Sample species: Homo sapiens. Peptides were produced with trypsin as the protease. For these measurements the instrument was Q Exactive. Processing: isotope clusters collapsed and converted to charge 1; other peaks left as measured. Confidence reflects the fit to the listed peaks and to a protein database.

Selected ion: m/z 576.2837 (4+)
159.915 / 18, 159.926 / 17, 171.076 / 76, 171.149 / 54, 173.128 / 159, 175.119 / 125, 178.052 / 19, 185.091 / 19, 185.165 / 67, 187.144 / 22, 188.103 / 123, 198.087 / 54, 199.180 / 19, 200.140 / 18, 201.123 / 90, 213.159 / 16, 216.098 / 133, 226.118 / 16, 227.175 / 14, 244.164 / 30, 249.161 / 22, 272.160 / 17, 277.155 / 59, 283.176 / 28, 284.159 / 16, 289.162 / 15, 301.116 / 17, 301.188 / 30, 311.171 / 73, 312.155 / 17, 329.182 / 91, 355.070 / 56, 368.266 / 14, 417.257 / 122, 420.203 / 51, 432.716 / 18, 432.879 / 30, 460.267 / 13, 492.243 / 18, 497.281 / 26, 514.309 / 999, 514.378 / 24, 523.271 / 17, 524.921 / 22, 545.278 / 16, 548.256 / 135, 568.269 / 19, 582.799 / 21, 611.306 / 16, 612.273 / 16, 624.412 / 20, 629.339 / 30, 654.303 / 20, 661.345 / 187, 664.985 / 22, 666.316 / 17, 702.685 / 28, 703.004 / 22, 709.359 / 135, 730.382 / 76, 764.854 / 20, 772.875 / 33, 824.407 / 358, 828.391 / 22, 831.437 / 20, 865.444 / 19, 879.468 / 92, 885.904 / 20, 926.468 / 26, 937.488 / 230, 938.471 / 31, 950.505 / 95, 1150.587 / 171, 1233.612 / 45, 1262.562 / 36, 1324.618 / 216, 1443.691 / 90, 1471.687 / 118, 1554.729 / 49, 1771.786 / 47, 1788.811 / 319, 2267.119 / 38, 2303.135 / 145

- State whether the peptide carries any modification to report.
  Yes; carbamidomethylation on C10.

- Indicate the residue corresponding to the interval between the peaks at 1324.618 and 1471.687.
  Subtraction gives 147.069, which matches the residue mass of phenylalanine (F) (147.068).

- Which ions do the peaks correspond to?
  y1+ +R 175.119; y3+ +NK 417.257; y4+ +P 514.309; y5+ +D 629.339; y6+ +T 730.382; y7+ +T 831.437; b5+ 612.273; b9++ 582.799; b10+ +C[Carbamidomethyl] 1324.618; b11+ +F 1471.687; b12+++ +T 524.921; b14+ +TD 1788.811; y4-NH3+ 497.281; b7-NH3++ 432.716; b10-NH3++ 654.303; b12-H2O+ 1554.729; b13-H2O++ 828.391; b14-NH3+ 1771.786; b14-H2O++ 885.904; a11+ 1443.691

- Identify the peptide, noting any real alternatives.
  NPDRELRPWC[Carbamidomethyl]FTTDPNKR 0.99

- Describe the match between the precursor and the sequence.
  We calculate m/z 576.2841, so the error is -0.7 ppm.